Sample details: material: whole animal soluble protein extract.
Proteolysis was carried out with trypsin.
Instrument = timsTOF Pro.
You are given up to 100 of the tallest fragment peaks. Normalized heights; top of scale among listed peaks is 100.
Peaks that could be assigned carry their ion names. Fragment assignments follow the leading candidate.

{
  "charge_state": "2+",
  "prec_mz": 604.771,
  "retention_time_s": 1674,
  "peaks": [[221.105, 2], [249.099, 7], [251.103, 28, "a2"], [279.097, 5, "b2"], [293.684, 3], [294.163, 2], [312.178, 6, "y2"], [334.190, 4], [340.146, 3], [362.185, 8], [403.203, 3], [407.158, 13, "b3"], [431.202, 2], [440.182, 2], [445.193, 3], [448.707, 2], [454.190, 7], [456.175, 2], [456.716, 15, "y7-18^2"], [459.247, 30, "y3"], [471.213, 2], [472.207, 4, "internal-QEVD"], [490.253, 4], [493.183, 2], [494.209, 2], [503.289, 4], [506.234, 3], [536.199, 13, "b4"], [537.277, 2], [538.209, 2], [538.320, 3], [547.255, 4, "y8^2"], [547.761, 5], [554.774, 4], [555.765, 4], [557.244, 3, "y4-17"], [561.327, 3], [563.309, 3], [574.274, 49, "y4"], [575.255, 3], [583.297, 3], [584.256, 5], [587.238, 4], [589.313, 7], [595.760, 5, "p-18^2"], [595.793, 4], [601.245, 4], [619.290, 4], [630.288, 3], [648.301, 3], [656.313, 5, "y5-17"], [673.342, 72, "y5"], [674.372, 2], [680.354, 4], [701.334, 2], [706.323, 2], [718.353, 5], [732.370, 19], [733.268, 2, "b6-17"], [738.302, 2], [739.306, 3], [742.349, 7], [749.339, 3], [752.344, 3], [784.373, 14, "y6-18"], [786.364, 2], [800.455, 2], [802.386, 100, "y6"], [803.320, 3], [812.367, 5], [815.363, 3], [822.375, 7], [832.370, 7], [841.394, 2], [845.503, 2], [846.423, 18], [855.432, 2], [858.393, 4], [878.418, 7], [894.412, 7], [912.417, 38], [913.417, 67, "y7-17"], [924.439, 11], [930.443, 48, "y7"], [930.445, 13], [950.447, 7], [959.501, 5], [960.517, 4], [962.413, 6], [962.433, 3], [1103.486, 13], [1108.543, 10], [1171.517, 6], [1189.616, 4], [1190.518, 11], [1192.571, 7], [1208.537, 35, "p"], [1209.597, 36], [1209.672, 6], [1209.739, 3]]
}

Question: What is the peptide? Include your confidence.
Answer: {"DYQEVDFHR": 0.99}

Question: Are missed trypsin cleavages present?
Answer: None.